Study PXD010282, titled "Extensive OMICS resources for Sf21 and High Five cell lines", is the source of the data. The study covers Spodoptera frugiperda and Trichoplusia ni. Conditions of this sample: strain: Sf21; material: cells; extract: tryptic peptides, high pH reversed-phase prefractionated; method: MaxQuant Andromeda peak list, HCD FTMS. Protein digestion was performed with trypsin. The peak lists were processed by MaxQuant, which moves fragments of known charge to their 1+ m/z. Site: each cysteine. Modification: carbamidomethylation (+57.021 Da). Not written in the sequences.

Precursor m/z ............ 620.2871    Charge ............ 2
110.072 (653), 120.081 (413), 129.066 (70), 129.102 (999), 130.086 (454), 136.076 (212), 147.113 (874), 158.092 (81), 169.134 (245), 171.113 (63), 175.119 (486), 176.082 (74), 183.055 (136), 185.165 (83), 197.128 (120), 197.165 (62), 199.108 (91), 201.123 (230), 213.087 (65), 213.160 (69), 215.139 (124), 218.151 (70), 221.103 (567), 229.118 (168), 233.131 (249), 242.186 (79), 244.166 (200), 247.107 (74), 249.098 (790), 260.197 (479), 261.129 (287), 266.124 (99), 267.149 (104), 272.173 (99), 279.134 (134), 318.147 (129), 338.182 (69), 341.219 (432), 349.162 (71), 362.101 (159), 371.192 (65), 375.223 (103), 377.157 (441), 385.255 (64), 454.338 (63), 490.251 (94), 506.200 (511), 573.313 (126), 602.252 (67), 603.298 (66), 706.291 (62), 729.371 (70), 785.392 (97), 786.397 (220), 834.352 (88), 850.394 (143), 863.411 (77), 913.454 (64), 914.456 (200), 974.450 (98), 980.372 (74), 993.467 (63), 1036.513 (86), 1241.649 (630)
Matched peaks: {"147.113": "y1 +K", "260.197": "y2 +I", "375.223": "y3 +D", "490.251": "y4 +D", "863.411": "y7 +ELM", "249.098": "b2 +[Gln->pyro-Glu]-QH", "377.157": "b3 +Q", "506.200": "b4 +E", "980.372": "b8", "129.102": "y1-H2O", "130.086": "y1-NH3", "242.186": "y2-H2O", "974.450": "y8-NH3", "602.252": "b5-NH3", "221.103": "a2", "349.162": "a3", "362.101": "MDD internal", "371.192": "QEL internal", "110.072": "imm(H)"}
Plausible peptides:
1. [Gln->pyro-Glu]-QHQELMDDIK (confidence 0.99)
Modified residues: cyclisation to pyroglutamate on the N-terminus
Chemical formula: C52H82N14O19S
Precursor error: -0.4 ppm
Explained intensity: 50%
Backbone bonds with an ion: 7 of 9
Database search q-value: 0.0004
Neutral mass: 1238.560 Da